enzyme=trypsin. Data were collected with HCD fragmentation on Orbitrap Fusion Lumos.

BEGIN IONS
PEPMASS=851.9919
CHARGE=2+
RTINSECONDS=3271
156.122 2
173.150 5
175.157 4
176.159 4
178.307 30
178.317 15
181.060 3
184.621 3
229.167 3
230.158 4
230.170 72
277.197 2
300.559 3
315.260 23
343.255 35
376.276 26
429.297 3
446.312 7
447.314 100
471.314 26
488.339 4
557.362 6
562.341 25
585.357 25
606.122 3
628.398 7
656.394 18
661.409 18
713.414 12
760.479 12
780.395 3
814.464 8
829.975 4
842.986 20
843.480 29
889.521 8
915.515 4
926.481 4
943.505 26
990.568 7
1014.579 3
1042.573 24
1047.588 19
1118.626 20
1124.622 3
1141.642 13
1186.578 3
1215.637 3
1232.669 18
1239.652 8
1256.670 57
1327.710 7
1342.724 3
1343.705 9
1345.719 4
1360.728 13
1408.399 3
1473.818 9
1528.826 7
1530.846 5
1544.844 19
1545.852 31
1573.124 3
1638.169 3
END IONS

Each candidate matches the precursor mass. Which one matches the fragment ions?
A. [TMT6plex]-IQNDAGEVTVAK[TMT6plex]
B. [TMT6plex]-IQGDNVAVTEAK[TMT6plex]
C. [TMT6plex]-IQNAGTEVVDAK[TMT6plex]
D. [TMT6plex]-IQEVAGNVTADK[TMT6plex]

Answer: C
The matched b and y ions number 10 for A, 8 for B, 22 for C and 8 for D.

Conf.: high, 99%
Peak annotations:
376.276 → y(1)
447.314 → y(2)
562.341 → y(3)
661.409 → y(4)
760.479 → y(5)
889.521 → y(6)
990.568 → y(7)
1047.588 → y(8)
1118.626 → y(9)
1232.669 → y(10)
1360.728 → y(11)
343.255 → b(1)
471.314 → b(2)
585.357 → b(3)
656.394 → b(4)
713.414 → b(5)
814.464 → b(6)
943.505 → b(7)
1042.573 → b(8)
1141.642 → b(9)
1256.670 → b(10)
1327.710 → b(11)
1215.637 → y(10)-NH3
1342.724 → y(11)-H2O
1343.705 → y(11)-NH3
926.481 → b(7)-NH3
1124.622 → b(9)-NH3
1239.652 → b(10)-NH3
315.260 → a(1)
557.362 → a(3)
628.398 → a(4)
915.515 → a(7)
1014.579 → a(8)
842.986 → p-H2O²⁺
843.480 → p-NH3²⁺
230.170 → whole tag